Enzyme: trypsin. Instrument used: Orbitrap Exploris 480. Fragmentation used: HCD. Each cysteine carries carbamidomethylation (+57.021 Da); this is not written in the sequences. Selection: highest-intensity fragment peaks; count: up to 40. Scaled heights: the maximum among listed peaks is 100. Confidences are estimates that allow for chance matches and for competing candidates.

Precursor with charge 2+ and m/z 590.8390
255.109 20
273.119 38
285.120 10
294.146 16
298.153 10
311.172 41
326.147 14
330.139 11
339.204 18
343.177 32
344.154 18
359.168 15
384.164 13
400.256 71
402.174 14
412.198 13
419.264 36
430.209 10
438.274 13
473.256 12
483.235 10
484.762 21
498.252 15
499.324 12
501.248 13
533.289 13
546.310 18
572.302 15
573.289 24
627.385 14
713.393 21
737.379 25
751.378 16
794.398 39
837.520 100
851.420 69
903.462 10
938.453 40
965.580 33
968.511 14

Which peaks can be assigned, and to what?
400.256 = y4, 499.324 = y5, 627.385 = y6, 837.520 = y8, 419.264 = y8^2, 965.580 = y10, 273.119 = b3, 344.154 = b4, 255.109 = b3-18, 326.147 = b4-18, 339.204 = int. PIQ, 438.274 = int. PIQV

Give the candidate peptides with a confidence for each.
NTGAPIQVPVGK
Posterior probability: 0.99
Probably mixed in: AGNSGGFGGMGLR/2 at m/z 590.78, with 330.139 = b4, 533.289 = y5, 737.379 = y7, 794.398 = y8, 851.420 = y9, 938.453 = y10